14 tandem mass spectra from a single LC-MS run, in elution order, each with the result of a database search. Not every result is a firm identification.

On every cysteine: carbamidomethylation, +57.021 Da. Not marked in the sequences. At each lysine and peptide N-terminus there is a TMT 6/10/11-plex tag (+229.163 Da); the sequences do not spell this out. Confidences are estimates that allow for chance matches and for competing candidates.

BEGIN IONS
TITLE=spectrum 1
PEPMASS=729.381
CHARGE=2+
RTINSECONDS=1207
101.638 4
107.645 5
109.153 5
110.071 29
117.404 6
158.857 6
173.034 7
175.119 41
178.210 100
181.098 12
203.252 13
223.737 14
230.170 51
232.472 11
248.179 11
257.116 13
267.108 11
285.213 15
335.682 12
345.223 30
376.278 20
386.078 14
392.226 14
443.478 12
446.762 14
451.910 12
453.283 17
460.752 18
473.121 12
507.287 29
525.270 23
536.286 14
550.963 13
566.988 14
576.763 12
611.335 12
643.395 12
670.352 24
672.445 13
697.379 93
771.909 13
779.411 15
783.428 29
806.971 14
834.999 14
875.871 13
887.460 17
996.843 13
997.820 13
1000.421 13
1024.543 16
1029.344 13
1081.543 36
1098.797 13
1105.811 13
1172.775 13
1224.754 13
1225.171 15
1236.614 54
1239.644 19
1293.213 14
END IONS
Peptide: no confident match

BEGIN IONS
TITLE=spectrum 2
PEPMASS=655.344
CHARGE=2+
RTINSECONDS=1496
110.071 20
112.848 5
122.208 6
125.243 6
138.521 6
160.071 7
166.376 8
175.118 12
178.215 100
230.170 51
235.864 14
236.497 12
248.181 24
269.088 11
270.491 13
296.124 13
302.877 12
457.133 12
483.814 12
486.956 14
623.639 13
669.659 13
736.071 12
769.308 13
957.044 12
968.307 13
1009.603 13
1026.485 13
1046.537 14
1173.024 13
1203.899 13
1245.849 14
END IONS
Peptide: not identified

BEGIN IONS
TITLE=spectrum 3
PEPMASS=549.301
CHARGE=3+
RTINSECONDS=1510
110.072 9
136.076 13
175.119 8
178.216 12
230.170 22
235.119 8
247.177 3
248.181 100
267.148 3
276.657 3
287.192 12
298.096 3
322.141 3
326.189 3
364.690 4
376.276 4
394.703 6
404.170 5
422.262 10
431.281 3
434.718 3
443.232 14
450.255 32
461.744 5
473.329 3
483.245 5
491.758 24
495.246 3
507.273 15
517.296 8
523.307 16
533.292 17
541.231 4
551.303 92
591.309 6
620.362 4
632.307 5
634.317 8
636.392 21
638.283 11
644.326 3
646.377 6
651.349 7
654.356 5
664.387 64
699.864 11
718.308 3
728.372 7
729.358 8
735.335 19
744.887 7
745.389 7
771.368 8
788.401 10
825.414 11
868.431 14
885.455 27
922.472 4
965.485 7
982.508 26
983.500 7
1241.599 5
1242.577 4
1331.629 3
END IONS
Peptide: unassigned

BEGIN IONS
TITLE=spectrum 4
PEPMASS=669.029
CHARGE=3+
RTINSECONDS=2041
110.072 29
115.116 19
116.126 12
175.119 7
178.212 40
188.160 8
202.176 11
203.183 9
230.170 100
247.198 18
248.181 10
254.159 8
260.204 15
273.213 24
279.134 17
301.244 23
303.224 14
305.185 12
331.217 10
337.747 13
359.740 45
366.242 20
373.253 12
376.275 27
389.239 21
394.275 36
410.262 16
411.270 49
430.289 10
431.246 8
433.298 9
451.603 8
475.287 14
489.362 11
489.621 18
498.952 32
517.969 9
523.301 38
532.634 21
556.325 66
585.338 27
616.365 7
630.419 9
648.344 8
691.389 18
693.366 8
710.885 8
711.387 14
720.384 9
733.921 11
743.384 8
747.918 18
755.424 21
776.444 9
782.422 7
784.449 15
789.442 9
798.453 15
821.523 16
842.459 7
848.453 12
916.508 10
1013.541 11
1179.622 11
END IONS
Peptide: unassigned

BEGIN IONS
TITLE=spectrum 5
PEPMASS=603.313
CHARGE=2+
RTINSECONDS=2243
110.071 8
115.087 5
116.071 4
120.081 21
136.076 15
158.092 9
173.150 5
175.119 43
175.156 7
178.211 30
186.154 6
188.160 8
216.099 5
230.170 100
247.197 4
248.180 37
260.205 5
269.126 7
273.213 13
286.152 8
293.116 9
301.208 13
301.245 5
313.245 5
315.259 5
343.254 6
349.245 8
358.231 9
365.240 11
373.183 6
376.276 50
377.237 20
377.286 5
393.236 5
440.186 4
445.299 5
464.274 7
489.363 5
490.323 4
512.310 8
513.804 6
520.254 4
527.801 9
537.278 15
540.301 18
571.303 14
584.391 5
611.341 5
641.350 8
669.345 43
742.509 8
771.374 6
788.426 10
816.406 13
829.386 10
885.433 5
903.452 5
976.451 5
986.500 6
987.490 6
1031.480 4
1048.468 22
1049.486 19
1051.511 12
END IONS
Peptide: FYEFSQR, probability 0.85
Labelled peaks: 230.170 (tag ion), 669.345 (b3), 175.119 (y1), 120.081 (imm(F)), 377.237 (b1), 540.301 (b2), 136.076 (imm(Y)), 537.278 (y4), 816.406 (b4), 829.386 (y6), 158.092 (y1-17), 641.350 (a3), 349.245 (a1), 286.152 (y2-17), 512.310 (a2), 373.183 (y3-17), 903.452 (b5), 885.433 (b5-18), 520.254 (y4-17)

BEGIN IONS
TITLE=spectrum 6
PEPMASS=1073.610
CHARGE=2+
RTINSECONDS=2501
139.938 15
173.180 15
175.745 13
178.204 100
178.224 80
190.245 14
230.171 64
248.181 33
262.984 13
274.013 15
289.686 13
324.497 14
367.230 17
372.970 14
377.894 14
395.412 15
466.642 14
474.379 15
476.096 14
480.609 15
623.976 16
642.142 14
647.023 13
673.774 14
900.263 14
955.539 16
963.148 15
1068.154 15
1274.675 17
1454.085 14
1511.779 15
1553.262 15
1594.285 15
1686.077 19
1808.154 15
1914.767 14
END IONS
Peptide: unknown

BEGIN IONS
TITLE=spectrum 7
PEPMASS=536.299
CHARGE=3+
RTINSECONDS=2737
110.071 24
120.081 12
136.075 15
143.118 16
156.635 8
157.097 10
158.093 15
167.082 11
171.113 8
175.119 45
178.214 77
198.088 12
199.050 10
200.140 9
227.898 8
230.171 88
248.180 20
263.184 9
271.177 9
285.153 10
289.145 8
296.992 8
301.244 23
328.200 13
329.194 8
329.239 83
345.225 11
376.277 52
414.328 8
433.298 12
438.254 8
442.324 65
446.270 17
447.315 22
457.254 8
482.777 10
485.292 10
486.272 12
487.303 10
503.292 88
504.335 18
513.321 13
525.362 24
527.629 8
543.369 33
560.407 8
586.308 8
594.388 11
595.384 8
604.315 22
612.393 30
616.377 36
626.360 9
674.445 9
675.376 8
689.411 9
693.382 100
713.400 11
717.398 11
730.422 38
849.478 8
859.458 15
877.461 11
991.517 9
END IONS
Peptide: unidentified

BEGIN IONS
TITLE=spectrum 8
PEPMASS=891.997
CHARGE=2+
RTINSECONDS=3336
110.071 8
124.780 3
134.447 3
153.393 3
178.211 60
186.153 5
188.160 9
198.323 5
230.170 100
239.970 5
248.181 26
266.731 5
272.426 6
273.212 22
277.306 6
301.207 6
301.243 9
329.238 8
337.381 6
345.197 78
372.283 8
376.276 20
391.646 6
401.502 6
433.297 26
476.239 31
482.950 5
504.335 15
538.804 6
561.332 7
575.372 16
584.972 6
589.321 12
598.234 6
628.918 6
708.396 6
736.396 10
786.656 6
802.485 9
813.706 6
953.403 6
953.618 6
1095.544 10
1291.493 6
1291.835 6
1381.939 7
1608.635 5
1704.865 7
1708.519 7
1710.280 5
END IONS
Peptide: unknown

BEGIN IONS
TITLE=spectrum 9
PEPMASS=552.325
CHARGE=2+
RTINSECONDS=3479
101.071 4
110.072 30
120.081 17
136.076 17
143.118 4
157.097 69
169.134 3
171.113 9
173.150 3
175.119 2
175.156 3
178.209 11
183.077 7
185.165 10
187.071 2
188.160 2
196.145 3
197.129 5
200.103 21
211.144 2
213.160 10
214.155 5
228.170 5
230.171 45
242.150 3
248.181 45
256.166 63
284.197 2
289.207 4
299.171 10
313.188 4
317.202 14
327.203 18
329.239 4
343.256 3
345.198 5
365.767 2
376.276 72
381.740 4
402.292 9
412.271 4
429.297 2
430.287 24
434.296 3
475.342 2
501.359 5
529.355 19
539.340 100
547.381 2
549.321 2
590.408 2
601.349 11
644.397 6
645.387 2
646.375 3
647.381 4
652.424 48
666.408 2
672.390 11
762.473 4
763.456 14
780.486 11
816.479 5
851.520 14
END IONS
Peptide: no confident match

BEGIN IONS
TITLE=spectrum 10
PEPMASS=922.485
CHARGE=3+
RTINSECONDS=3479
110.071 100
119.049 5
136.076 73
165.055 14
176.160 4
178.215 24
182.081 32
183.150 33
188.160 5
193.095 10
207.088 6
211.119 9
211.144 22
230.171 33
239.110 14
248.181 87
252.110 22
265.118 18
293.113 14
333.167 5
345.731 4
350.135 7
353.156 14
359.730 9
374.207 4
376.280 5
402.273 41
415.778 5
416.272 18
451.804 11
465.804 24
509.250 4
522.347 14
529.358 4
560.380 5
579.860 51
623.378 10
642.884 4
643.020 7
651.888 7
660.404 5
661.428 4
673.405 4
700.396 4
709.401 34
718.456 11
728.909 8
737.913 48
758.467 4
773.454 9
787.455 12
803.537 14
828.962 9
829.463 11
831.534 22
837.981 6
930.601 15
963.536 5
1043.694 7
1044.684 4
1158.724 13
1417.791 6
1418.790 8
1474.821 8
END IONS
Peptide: no confident match

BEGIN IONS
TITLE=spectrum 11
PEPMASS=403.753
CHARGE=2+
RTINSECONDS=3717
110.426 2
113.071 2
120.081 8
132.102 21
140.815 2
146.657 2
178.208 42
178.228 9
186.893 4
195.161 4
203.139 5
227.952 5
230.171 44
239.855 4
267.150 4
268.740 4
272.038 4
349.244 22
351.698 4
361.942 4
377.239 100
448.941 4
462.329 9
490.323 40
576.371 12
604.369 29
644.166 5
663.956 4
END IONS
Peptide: unassigned

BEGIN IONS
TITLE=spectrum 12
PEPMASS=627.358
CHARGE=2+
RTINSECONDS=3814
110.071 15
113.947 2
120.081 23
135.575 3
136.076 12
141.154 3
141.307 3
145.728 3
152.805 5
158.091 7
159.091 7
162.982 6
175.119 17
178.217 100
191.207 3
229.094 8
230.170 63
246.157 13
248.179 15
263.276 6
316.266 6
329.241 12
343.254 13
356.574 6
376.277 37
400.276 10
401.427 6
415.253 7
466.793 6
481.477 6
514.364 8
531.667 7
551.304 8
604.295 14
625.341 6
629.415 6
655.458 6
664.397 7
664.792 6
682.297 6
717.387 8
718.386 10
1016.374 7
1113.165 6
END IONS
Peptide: not identified

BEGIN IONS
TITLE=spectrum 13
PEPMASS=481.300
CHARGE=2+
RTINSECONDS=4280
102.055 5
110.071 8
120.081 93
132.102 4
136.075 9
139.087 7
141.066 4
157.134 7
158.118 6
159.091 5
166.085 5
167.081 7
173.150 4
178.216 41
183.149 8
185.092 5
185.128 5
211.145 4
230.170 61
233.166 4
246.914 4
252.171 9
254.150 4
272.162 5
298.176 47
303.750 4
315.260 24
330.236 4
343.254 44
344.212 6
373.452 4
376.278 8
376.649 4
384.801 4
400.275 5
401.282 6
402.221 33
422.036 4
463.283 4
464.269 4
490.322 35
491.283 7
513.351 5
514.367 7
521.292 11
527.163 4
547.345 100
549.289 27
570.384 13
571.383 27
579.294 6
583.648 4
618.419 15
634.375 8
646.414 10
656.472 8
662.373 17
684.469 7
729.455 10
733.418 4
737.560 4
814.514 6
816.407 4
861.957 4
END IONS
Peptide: unidentified

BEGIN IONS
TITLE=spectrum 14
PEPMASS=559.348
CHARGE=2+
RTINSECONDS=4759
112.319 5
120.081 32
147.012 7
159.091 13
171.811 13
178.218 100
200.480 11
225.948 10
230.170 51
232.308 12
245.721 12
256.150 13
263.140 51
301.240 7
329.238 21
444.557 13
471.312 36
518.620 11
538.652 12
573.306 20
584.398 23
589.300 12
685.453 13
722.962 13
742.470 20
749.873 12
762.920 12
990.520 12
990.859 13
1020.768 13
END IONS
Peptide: unidentified

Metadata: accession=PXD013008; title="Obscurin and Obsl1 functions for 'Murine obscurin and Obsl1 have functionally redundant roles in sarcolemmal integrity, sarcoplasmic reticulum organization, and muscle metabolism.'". Sample source (organism): Mus musculus. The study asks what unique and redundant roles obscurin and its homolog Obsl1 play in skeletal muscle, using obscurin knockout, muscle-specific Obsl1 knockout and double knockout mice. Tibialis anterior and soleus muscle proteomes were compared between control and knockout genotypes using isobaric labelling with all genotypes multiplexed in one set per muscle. Sample conditions: run type: fraction series; material: soleus muscle. Digestion: trypsin. Instrument: LTQ Orbitrap Elite, HCD.